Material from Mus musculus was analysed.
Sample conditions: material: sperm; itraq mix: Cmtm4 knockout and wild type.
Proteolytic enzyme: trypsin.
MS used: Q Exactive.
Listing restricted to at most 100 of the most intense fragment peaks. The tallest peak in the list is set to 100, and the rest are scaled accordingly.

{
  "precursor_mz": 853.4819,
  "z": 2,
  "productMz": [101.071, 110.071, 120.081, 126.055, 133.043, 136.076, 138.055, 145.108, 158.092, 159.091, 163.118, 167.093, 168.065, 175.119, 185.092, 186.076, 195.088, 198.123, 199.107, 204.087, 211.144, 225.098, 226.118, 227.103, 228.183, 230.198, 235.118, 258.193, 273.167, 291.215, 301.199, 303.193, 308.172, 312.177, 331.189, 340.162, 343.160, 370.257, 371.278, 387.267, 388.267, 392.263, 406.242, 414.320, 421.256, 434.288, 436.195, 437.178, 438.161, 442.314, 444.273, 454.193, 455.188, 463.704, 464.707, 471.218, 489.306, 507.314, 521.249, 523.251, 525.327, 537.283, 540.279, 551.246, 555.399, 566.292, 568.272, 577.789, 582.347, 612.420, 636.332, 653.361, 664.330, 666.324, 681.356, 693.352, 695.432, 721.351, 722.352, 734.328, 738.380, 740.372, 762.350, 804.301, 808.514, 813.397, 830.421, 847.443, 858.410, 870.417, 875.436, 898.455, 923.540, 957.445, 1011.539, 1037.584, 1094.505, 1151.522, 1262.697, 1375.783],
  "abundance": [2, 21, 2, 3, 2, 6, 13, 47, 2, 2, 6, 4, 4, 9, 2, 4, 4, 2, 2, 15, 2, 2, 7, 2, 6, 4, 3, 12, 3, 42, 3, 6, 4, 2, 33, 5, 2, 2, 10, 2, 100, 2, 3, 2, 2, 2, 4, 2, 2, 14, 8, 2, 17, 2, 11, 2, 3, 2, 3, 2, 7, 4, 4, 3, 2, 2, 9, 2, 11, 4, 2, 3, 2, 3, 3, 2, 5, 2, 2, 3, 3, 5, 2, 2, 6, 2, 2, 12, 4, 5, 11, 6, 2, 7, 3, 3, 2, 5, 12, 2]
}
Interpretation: [iTRAQ4plex]-WLPQNDLLGHPK[iTRAQ4plex]
Confidence in the match: confident
Alternatives: none
Explained intensity: 59%
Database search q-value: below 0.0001
Precursor neutral mass: 1704.949 Da
Order not fixed by the main ion series: P3-Q4
Marked peaks:
101.071,immonium Q
110.071,immonium H
145.108,cleaved tag
159.091,immonium W
167.093,GH-CO internal
195.088,GH internal
198.123,PQ-CO internal
211.144,LP internal
226.118,PQ internal
235.118,HP internal
291.215,y1
303.193,a1
308.172,LGH internal
331.189,b1
340.162,PQN internal
343.160,NDL internal
370.257,y2-H2O
388.267,y2
421.256,LLGH internal
444.273,b2
455.188,PQND internal
471.218,QNDL internal
507.314,y3-H2O
525.327,y3
568.272,PQNDL internal
582.347,y4
681.356,PQNDLL internal
695.432,y5
808.514,y6
898.455,b6
923.540,y7
1011.539,b7
1037.584,y8
1262.697,y10
1375.783,y11